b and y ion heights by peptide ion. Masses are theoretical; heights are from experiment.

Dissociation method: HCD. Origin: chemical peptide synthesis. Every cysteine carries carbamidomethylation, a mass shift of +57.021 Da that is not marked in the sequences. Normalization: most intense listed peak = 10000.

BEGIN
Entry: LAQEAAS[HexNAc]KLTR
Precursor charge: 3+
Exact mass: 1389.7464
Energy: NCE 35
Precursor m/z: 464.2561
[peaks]
175.12 | 5498 [y1] / 185.13 | 10000 [b2] / 259.18 | 200 [y4^2] / 276.17 | 4199 [y2] / 313.19 | 5498 [b3] / 389.25 | 7700 [y3]
442.23 | 1600 [b4] / 513.27 | 500 [b5] / 517.35 | 5498 [y4] / 584.30 | 200 [b6] / 878.49 | 300 [y6] / 949.53 | 1100 [y7]
1078.57 | 500 [y8]
END

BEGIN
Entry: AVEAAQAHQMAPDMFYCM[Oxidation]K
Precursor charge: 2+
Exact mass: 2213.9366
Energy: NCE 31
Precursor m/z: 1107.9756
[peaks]
147.11 | 400 [y1] / 171.11 | 1000 [b2] / 294.15 | 1100 [y2] / 300.16 | 1000 [b3] / 371.19 | 1200 [b4] / 442.23 | 1000 [b5]
454.18 | 1500 [y3] / 570.29 | 600 [b6] / 617.24 | 1200 [y4] / 641.33 | 900 [b7] / 660.80 | 400 [b13^2] / 764.31 | 400 [y5]
778.38 | 1300 [b8] / 787.82 | 200 [y12^2] / 799.86 | 200 [b15^2] / 887.36 | 200 [y14^2] / 895.35 | 600 [y6] / 906.44 | 1700 [b9]
958.40 | 300 [y16^2] / 1037.48 | 1899 [b10] / 1107.43 | 1600 [y8] / 1108.52 | 10000 [b11] / 1178.47 | 700 [y9] / 1309.51 | 600 [y10]
1320.60 | 900 [b13] / 1437.57 | 400 [y11] / 1451.64 | 400 [b14] / 1574.63 | 500 [y12] / 1598.71 | 400 [b15] / 1645.66 | 200 [y13]
1761.77 | 400 [b16]
END

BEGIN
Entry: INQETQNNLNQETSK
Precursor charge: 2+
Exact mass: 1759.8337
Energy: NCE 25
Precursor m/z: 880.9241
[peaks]
147.11 | 1011 [y1] / 228.13 | 2472 [b2] / 234.14 | 3035 [y2] / 335.19 | 4719 [y3] / 356.19 | 4158 [b3] / 464.24 | 3933 [y4]
485.24 | 3933 [b4] / 586.28 | 1349 [b5] / 588.29 | 225 [y10^2] / 592.29 | 3147 [y5] / 638.81 | 562 [y11^2] / 703.33 | 225 [y12^2]
706.34 | 7417 [y6] / 714.34 | 1686 [b6] / 767.36 | 6968 [y13^2] / 819.42 | 3596 [y7] / 824.38 | 3035 [y14^2] / 828.38 | 1236 [b7]
933.46 | 4607 [y8] / 942.43 | 1461 [b8] / 1047.51 | 7642 [y9] / 1055.51 | 1686 [b9] / 1169.55 | 674 [b10] / 1175.57 | 5059 [y10]
1276.61 | 10000 [y11] / 1297.61 | 899 [b11] / 1405.66 | 5171 [y12] / 1426.66 | 787 [b12] / 1527.70 | 337 [b13] / 1533.71 | 1349 [y13]
1614.74 | 112 [b14] / 1647.76 | 112 [y14]
END

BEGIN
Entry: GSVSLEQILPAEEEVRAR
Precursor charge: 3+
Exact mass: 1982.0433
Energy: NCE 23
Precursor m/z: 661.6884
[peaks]
244.13 | 300 [b3] / 331.16 | 900 [b4] / 444.25 | 600 [b5] / 528.78 | 2600 [y9^2] / 573.29 | 400 [b6] / 585.32 | 3899 [y10^2]
641.86 | 3501 [y11^2] / 701.35 | 300 [b7] / 705.89 | 4800 [y12^2] / 770.41 | 10000 [y13^2] / 814.43 | 400 [b8] / 826.95 | 4099 [y14^2]
870.47 | 8198 [y15^2] / 920.00 | 500 [y16^2] / 927.51 | 200 [b9]
END

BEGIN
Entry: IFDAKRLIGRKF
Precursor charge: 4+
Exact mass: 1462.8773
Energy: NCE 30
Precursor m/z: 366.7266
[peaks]
166.09 | 500 [y1] / 294.18 | 200 [y2] / 363.57 | 2100 [y9^3] / 367.24 | 200 [y6^2] / 401.92 | 2000 [y10^3] / 445.29 | 600 [y7^2]
450.94 | 2600 [y11^3] / 507.30 | 1000 [y4] / 509.34 | 1700 [y8^2] / 544.86 | 6699 [y9^2] / 602.37 | 10000 [y10^2] / 620.39 | 300 [y5]
733.47 | 400 [y6]
END

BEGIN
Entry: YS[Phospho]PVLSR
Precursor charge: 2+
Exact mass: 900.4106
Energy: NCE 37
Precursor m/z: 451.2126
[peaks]
175.12 | 4099 [y1] / 262.15 | 2900 [y2] / 286.18 | 900 [y5^2] / 331.07 | 600 [b2] / 375.24 | 9102 [y3] / 474.30 | 10000 [y4]
571.36 | 7500 [y5]
END

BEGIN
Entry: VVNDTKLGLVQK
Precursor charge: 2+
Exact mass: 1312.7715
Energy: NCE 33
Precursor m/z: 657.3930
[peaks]
147.11 | 3601 [y1] / 199.14 | 7100 [b2] / 275.17 | 3701 [y2] / 313.19 | 1200 [b3] / 374.24 | 2600 [y3] / 393.27 | 100 [y7^2]
428.21 | 1400 [b4] / 443.79 | 1400 [y8^2] / 487.32 | 1100 [y4] / 501.30 | 1000 [y9^2] / 529.26 | 1300 [b5] / 544.35 | 6099 [y5]
558.32 | 7900 [y10^2] / 607.86 | 5898 [y11^2] / 770.44 | 1500 [b7] / 785.52 | 3701 [y7] / 827.46 | 1100 [b8] / 886.57 | 4900 [y8]
940.55 | 2300 [b9] / 1001.60 | 3601 [y9] / 1039.61 | 1200 [b10] / 1115.64 | 10000 [y10] / 1167.67 | 400 [b11] / 1214.71 | 700 [y11]
END

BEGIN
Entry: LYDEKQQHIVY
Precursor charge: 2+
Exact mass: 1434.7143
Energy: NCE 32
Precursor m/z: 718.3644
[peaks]
182.08 | 900 [y1] / 277.15 | 2300 [b2] / 281.15 | 1700 [y2] / 392.18 | 1700 [b3] / 458.26 | 100 [y7^2] / 521.22 | 600 [b4]
521.75 | 10000 [b8^2] / 531.29 | 700 [y4] / 578.29 | 2700 [b9^2] / 580.29 | 400 [y9^2] / 627.83 | 1200 [b10^2] / 649.32 | 300 [b5]
659.35 | 200 [y5] / 661.82 | 900 [y10^2] / 777.38 | 700 [b6] / 787.41 | 400 [y6] / 905.44 | 2300 [b7] / 915.50 | 600 [y7]
1042.50 | 3601 [b8] / 1044.55 | 500 [y8] / 1155.58 | 700 [b9] / 1159.57 | 1100 [y9] / 1322.64 | 200 [y10]
END

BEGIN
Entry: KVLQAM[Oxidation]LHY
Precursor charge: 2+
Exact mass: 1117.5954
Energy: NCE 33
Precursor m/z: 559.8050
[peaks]
182.08 | 1459 [y1] / 228.17 | 2083 [b2] / 319.14 | 8540 [y2] / 341.25 | 1041 [b3] / 432.22 | 2291 [y3] / 446.22 | 625 [y7^2]
469.27 | 1876 [b8^2] / 540.35 | 625 [b5] / 579.26 | 1250 [y4] / 650.30 | 4374 [y5] / 687.39 | 834 [b6] / 778.36 | 2500 [y6]
800.47 | 2709 [b7] / 891.44 | 10000 [y7] / 990.51 | 2917 [y8]
END

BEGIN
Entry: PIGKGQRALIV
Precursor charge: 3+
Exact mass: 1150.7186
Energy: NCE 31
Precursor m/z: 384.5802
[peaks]
118.09 | 8101 [y1] / 211.14 | 3701 [b2] / 231.17 | 1600 [y2] / 268.17 | 1300 [b3] / 369.22 | 1200 [b7^2] / 404.74 | 5601 [b8^2]
442.79 | 500 [y8^2] / 461.29 | 10000 [b9^2] / 471.30 | 1000 [y9^2] / 517.83 | 1300 [b10^2] / 527.84 | 600 [y10^2] / 571.39 | 300 [y5]
699.45 | 300 [y6] / 756.47 | 2300 [y7] / 808.48 | 900 [b8] / 921.56 | 2000 [b9] / 941.59 | 900 [y9]
END

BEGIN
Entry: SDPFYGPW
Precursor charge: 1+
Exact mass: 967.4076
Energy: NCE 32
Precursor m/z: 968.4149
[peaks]
205.10 | 600 [y1] / 300.12 | 1801 [b3] / 302.15 | 10000 [y2] / 359.17 | 3501 [y3] / 447.19 | 1300 [b4] / 522.23 | 900 [y4]
610.25 | 1000 [b5] / 667.27 | 1000 [b6] / 766.36 | 1400 [y6]
END

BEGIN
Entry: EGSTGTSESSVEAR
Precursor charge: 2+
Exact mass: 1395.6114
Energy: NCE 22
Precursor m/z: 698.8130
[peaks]
175.12 | 1100 [y1] / 187.07 | 400 [b2] / 246.16 | 3301 [y2] / 274.10 | 1200 [b3] / 375.15 | 1300 [b4] / 375.20 | 4600 [y3]
432.17 | 800 [b5] / 474.27 | 1500 [y4] / 483.23 | 200 [y9^2] / 511.74 | 400 [y10^2] / 533.22 | 1300 [b6] / 561.30 | 3000 [y5]
562.26 | 3601 [y11^2] / 605.78 | 2800 [y12^2] / 620.25 | 600 [b7] / 634.29 | 800 [y13^2] / 648.33 | 7798 [y6] / 749.29 | 900 [b8]
777.37 | 4600 [y7] / 836.33 | 600 [b9] / 864.41 | 10000 [y8] / 923.36 | 300 [b10] / 965.45 | 4299 [y9] / 1022.47 | 6899 [y10]
1123.52 | 2100 [y11] / 1151.47 | 700 [b12] / 1210.55 | 300 [y12] / 1222.51 | 300 [b13]
END

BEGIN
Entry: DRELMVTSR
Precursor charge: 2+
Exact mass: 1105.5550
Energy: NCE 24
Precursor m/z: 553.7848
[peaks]
175.12 | 500 [y1] / 272.14 | 300 [b2] / 363.20 | 100 [y3] / 401.18 | 300 [b3] / 462.27 | 200 [y4] / 496.27 | 10000 [y8^2]
514.26 | 100 [b4] / 593.31 | 300 [y5] / 706.39 | 400 [y6] / 744.37 | 400 [b6] / 835.43 | 700 [y7] / 845.42 | 300 [b7]
932.45 | 400 [b8]
END

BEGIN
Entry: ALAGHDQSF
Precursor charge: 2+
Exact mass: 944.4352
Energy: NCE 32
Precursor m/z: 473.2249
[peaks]
166.09 | 10000 [y1] / 185.13 | 6401 [b2] / 253.12 | 3301 [y2] / 256.17 | 400 [b3] / 450.25 | 1000 [b5] / 565.27 | 1899 [b6]
633.26 | 2300 [y5] / 690.28 | 2100 [y6] / 693.33 | 3101 [b7] / 761.32 | 9502 [y7] / 780.36 | 2100 [b8] / 874.41 | 600 [y8]
END